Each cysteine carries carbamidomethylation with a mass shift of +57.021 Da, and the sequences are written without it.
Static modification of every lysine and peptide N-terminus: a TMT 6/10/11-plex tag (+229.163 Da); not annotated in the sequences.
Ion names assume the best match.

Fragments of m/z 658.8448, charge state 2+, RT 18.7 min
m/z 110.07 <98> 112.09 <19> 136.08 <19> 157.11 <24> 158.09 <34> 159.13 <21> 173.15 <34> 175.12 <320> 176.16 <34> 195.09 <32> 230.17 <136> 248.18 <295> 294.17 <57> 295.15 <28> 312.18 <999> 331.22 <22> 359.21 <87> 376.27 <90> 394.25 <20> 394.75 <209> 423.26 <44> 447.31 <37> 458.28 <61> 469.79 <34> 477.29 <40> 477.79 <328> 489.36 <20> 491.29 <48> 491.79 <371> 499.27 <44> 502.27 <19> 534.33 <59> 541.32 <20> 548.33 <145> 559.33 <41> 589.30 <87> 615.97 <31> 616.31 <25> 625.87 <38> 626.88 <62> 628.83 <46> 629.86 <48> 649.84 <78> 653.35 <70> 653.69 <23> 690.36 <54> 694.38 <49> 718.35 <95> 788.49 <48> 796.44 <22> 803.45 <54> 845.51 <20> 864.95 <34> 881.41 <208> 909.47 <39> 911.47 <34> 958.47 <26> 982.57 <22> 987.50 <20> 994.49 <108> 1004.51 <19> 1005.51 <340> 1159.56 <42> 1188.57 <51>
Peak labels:
ion	m/z
y1 +R	175.12
y2 +H	312.18
y8	958.47
b1 +E	359.21
b2 +V	458.28
b3 +T	559.33
b4 +M	690.36
b5 +I	803.45
b7 +SD	1005.51
y1-H2O	157.11
y1-NH3	158.09
y2-H2O	294.17
y2-NH3	295.15
b3-H2O	541.32
b7-H2O	987.50
a1	331.22
parent-H2O 2+	649.84
immonium H	110.07
immonium R-NH3	112.09
whole tag	230.17
Proposed sequence: EVTMISDHR, probability 99%
Modifications: only the fixed ones | Chemical formula: C52[13C]4H94N15[15N]O18S | Calculated mass: 1315.6757 Da | Matched intensity: 44% | Bond coverage: 7 of 8

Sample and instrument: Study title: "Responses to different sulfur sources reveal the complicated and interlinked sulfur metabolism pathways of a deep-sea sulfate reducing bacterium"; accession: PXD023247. The sample under study is from Oceanidesulfovibrio marinus. Recorded for this sample: run type: fraction series; strain: CS1; material: cells. The digest was prepared with trypsin. How were the spectra acquired? On Q Exactive Plus, using HCD.